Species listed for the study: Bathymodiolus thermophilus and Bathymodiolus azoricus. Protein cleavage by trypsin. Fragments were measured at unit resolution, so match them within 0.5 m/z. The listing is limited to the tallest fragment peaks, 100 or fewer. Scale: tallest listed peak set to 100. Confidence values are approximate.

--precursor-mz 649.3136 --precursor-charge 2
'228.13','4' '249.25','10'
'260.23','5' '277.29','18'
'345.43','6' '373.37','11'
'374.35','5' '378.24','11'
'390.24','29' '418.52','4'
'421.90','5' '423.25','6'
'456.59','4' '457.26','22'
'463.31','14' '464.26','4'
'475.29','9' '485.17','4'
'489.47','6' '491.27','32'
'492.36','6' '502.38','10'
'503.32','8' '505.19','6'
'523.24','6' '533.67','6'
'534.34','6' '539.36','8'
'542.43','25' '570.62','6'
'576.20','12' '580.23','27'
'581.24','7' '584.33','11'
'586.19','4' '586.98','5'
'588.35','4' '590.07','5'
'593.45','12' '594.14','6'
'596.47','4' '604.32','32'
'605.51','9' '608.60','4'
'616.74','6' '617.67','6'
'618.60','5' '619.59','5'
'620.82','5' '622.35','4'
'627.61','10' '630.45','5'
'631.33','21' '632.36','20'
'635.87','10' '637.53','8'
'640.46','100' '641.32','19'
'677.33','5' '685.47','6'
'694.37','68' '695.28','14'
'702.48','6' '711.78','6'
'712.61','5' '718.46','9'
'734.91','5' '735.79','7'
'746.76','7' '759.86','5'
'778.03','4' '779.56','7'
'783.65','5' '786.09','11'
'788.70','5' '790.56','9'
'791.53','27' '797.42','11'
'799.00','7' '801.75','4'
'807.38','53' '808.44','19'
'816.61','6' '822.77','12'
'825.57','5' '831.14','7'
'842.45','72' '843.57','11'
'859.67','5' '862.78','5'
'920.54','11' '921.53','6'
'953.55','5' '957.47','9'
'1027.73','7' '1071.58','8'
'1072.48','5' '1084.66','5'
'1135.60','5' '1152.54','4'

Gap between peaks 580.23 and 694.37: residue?
The step is 114.14; asparagine (N) has residue mass 114.04 and matches it.

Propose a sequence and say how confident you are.
VDYIINGNM[Oxidation]SR
Confidence: high, 99%
Also possible: none in contention

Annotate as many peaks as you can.
523.24 y4; 580.23 y5; 694.37 y6; 807.38 y7; 920.54 y8; 542.43 y9 2+; 378.24 b3; 491.27 b4; 604.32 b5; 718.46 b6; 505.19 y4-H2O; 677.33 y6-NH3; 463.31 a4; 640.46 precursor-H2O 2+; 492.36 b4 isotope; 581.24 y5 isotope; 605.51 b5 isotope; 695.28 y6 isotope; 808.44 y7 isotope; 921.53 y8 isotope

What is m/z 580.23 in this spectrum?
m/z 580.23 is labelled y5, which refers to the last 5 residues (GNMSR), charge 1+.

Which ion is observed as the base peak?
That peak, m/z 640.46, is precursor-H2O 2+: the whole peptide after loss of water.

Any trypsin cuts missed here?
No.

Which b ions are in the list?
b3, b4, b5 and b6.